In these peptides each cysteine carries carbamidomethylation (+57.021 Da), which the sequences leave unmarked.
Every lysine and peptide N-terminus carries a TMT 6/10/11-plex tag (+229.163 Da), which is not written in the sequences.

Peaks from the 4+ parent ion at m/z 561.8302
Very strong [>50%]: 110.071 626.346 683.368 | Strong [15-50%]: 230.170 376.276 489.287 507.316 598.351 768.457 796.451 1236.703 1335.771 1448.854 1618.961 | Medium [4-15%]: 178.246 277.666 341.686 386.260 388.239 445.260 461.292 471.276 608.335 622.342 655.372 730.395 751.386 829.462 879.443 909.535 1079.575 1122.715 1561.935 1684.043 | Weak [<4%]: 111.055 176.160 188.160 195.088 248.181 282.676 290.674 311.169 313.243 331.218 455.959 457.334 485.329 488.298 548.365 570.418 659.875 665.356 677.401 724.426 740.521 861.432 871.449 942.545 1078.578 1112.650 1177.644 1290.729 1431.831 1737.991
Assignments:
376.276	y1 +K
507.316	y2 +M
622.342	y3 +D
751.386	y4 +E
879.443	y5 +Q
1236.703	y6 +K
1335.771	y7 +V
1448.854	y8 +L
1561.935	y9 +L
1618.961	y10 +G
331.218	b1 +T
388.239	b2 +G
489.287	b3 +T
626.346	b4 +H
683.368	b5 +G
796.451	b6 +L
909.535	b7 +L
455.959	b9³⁺ +VK
1737.991	b12 +QED
861.432	y5-H2O
659.875	y7-NH3²⁺
1431.831	y8-NH3
471.276	b3-H2O
608.335	b4-H2O
665.356	b5-H2O
461.292	a3
598.351	a4
655.372	a5
768.457	a6
195.088	int(HG)
457.334	int(VK)
570.418	int(LVK)
730.395	int(KQED)
110.071	Imm-H
230.170	tag ion
Suggested sequence: TGTHGLLVKQEDMK
ID confidence: confident
Mods: only the fixed ones; Chemical formula: C90[13C]12H173N22[15N]3O28S; Monoisotopic mass: 2243.2916 Da; Error: +0.0 ppm; Share of listed intensity explained: 85%; Backbone bonds with an ion: 13 of 13; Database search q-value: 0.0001; Protein match: Alpha-2-macroglobulin (A2M, P01023); Protein positions: 508-521; Measured neutral mass: 2243.292 Da; Stretches of unproven order: none

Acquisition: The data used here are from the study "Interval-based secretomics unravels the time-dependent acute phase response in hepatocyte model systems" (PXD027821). The origin of the sample is Homo sapiens. The protease used was trypsin. The peptides were measured on Q Exactive.